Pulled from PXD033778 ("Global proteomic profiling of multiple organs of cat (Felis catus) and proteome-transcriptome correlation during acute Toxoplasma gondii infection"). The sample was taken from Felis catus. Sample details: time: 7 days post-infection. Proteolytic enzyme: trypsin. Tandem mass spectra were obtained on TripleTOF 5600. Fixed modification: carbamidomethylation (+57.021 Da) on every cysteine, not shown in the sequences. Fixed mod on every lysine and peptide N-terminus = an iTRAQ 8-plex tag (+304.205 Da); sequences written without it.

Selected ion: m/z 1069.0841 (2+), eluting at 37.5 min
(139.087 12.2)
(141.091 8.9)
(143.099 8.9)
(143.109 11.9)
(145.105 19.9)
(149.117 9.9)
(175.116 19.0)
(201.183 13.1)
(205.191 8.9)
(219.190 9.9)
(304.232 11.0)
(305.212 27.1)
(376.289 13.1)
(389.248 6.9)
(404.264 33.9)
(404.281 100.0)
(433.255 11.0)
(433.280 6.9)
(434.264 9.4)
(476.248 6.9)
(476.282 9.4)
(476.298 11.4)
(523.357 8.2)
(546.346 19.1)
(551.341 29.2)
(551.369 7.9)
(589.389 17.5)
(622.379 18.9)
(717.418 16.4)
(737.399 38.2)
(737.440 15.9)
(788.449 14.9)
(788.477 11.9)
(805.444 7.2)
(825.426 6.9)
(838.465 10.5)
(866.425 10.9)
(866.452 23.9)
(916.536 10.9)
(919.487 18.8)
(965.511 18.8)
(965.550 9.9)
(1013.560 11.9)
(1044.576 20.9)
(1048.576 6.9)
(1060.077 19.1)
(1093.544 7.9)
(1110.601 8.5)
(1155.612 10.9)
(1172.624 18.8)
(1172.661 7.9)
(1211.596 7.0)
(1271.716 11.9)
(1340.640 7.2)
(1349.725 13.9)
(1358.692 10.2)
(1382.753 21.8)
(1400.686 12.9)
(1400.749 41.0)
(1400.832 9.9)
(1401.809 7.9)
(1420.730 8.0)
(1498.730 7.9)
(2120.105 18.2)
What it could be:
1) VFADEVQQQAQLSTIR - 99%
Mods: only the fixed ones | Molecular formula: C86[13C]7H153N26[15N]O30 | Calculated mass: 2136.1482 Da | Mass error: +2.6 ppm | Share of listed intensity explained: 54% | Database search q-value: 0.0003 | Taxon: Felis catus | Precursor neutral mass: 2136.154 Da
Fragment matches:
175.116  y1
305.212  intact tag
376.289  a1
389.248  y3
404.281  b1
476.282  y4
523.357  a2
551.341  b2
622.379  b3
717.418  y6
737.399  b4
788.449  y7
866.452  b5
916.536  y8
965.511  b6
1044.576  y9
1060.077  parent-H2O^2
1155.612  y10-NH3
1172.624  y10
1271.716  y11
1349.725  b9
1382.753  y12-H2O
1400.749  y12
1420.730  b10
1498.730  y13-NH3